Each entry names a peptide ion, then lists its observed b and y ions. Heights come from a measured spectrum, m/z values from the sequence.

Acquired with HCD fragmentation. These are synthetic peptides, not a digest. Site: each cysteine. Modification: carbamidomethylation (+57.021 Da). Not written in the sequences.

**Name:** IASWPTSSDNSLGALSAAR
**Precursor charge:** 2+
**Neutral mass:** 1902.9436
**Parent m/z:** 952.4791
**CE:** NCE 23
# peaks
175.119 ... 4 "y1"
185.128 ... 3 "b2"
246.156 ... 3 "y2"
272.160 ... 11 "b3"
317.193 ... 5 "y3"
404.225 ... 11 "y4"
458.240 ... 21 "b4"
517.309 ... 8 "y5"
555.293 ... 1 "b5"
588.346 ... 4 "y6"
645.368 ... 15 "y7"
656.340 ... 3 "b6"
723.863 ... 100 "y15^2"
743.372 ... 2 "b7"
758.452 ... 3 "y8"
816.902 ... 37 "y16^2"
830.404 ... 1 "b8"
845.484 ... 4 "y9"
860.418 ... 23 "y17^2"
895.937 ... 5 "y18^2"
945.431 ... 4 "b9"
959.527 ... 5 "y10"
1059.474 ... 1 "b10"
1074.554 ... 5 "y11"
1146.506 ... 3 "b11"
1161.586 ... 11 "y12"
1248.618 ... 9 "y13"
1259.590 ... 1 "b12"
1349.666 ... 6 "y14"
1387.649 ... 2 "b14"
1446.718 ... 68 "y15"

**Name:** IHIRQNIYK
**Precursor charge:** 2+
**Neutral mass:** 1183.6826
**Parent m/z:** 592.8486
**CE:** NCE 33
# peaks
147.113 ... 100 "y1"
251.150 ... 55 "b2"
310.176 ... 81 "y2"
364.234 ... 7 "b3"
381.722 ... 89 "b6^2"
438.264 ... 39 "b7^2"
536.307 ... 67 "y8^2"
762.437 ... 71 "b6"
821.463 ... 14 "y6"
875.521 ... 60 "b7"
934.547 ... 53 "y7"
1038.584 ... 32 "b8"

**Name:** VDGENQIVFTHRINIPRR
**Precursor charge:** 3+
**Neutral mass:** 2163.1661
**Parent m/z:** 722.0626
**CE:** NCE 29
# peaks
175.119 ... 75 "y1"
215.103 ... 24 "b2"
272.124 ... 17 "b3"
401.167 ... 9 "b4"
428.273 ... 6 "y3"
462.796 ... 6 "y7^2"
515.210 ... 8 "b5"
531.326 ... 10 "y8^2"
581.849 ... 20 "y9^2"
643.268 ... 9 "b6"
655.384 ... 50 "y10^2"
704.918 ... 100 "y11^2"
756.352 ... 6 "b7"
761.460 ... 68 "y12^2"
825.489 ... 33 "y13^2"
882.511 ... 44 "y14^2"
947.032 ... 7 "y15^2"
975.543 ... 35 "y16^2"
995.534 ... 9 "b17^2"
1033.056 ... 30 "y17^2"

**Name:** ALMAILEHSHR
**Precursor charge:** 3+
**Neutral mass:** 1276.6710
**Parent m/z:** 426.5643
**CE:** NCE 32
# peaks
175.119 ... 57 "y1"
185.128 ... 84 "b2"
268.638 ... 25 "y4^2"
316.169 ... 40 "b3"
333.159 ... 10 "y5^2"
389.701 ... 53 "y6^2"
399.210 ... 37 "y3"
446.243 ... 46 "y7^2"
481.762 ... 50 "y8^2"
536.269 ... 79 "y4"
547.282 ... 44 "y9^2"
665.311 ... 86 "y5"
778.395 ... 100 "y6"
891.480 ... 30 "y7"
962.517 ... 19 "y8"

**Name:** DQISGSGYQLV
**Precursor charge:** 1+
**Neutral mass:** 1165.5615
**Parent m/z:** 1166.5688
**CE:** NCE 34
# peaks
118.086 ... 7 "y1"
231.170 ... 2 "y2"
244.093 ... 100 "b2"
357.177 ... 34 "b3"
359.229 ... 8 "y3"
444.209 ... 13 "b4"
501.230 ... 6 "b5"
588.262 ... 13 "b6"
645.284 ... 11 "b7"
723.367 ... 2 "y7"
808.347 ... 11 "b8"
810.399 ... 2 "y8"
936.406 ... 6 "b9"
1049.490 ... 2 "b10"

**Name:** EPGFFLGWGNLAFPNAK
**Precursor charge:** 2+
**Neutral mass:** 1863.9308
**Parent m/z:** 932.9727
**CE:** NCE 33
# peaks
147.113 ... 14 "y1"
218.150 ... 14 "y2"
227.103 ... 3 "b2"
284.124 ... 4 "b3"
332.193 ... 8 "y3"
429.246 ... 100 "y4"
431.193 ... 3 "b4"
559.293 ... 5 "y10^2"
576.314 ... 29 "y5"
578.261 ... 6 "b5"
647.351 ... 11 "y6"
748.366 ... 3 "b7"
760.435 ... 5 "y7"
874.478 ... 3 "y8"
931.500 ... 8 "y9"
934.446 ... 5 "b8"
1117.579 ... 6 "y10"
1174.600 ... 13 "y11"
1287.684 ... 5 "y12"

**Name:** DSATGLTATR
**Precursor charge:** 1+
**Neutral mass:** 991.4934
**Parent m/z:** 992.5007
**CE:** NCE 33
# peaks
175.119 ... 22 "y1"
276.167 ... 2 "y2"
347.204 ... 4 "y3"
375.151 ... 3 "b4"
432.173 ... 6 "b5"
448.251 ... 3 "y4"
545.257 ... 6 "b6"
561.336 ... 3 "y5"
618.357 ... 4 "y6"
646.304 ... 5 "b7"
790.442 ... 3 "y8"
877.474 ... 100 "y9"

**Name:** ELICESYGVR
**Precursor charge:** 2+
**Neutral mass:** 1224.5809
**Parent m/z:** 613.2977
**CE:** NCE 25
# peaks
175.119 ... 8 "y1"
243.134 ... 39 "b2"
274.187 ... 2 "y2"
331.209 ... 12 "y3"
356.218 ... 8 "b3"
435.692 ... 32 "y7^2"
492.234 ... 54 "y8^2"
494.272 ... 10 "y4"
516.249 ... 2 "b4"
548.776 ... 3 "y9^2"
581.304 ... 31 "y5"
645.291 ... 1 "b5"
710.347 ... 40 "y6"
732.323 ... 1 "b6"
870.377 ... 100 "y7"
983.461 ... 37 "y8"
1051.476 ... 1 "b9"
1096.546 ... 1 "y9"

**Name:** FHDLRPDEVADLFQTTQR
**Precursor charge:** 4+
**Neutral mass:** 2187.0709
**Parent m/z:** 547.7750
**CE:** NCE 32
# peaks
175.119 ... 9 "y1"
285.135 ... 12 "b2"
303.178 ... 5 "y2"
400.162 ... 3 "b3"
404.225 ... 13 "y3"
441.217 ... 2 "b7^2"
505.273 ... 38 "y4"
505.738 ... 6 "b8^2"
555.272 ... 12 "b9^2"
590.791 ... 8 "b10^2"
633.331 ... 32 "y5"
648.304 ... 100 "b11^2"
669.347 ... 3 "b5"
704.846 ... 16 "b12^2"
780.400 ... 4 "y6"
1010.469 ... 3 "b8"
1295.601 ... 14 "b11"

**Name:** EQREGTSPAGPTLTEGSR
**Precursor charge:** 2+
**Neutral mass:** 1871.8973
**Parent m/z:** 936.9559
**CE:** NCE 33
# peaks
175.119 ... 10 "y1"
319.172 ... 24 "y3"
414.210 ... 8 "b3"
448.215 ... 3 "y4"
543.252 ... 4 "b4"
549.263 ... 6 "y5"
600.274 ... 3 "b5"
701.321 ... 2 "b6"
788.353 ... 8 "b7"
808.405 ... 7 "y16^2"
860.447 ... 8 "y8"
872.435 ... 100 "y17^2"
917.469 ... 12 "y9"
956.443 ... 5 "b9"
988.506 ... 4 "y10"
1013.465 ... 7 "b10"
1085.559 ... 34 "y11"
1172.591 ... 12 "y12"
1211.565 ... 6 "b12"
1273.638 ... 7 "y13"
1324.649 ... 5 "b13"
1330.660 ... 15 "y14"
1425.697 ... 4 "b14"
1459.702 ... 13 "y15"
1554.740 ... 11 "b15"
1698.793 ... 5 "b17"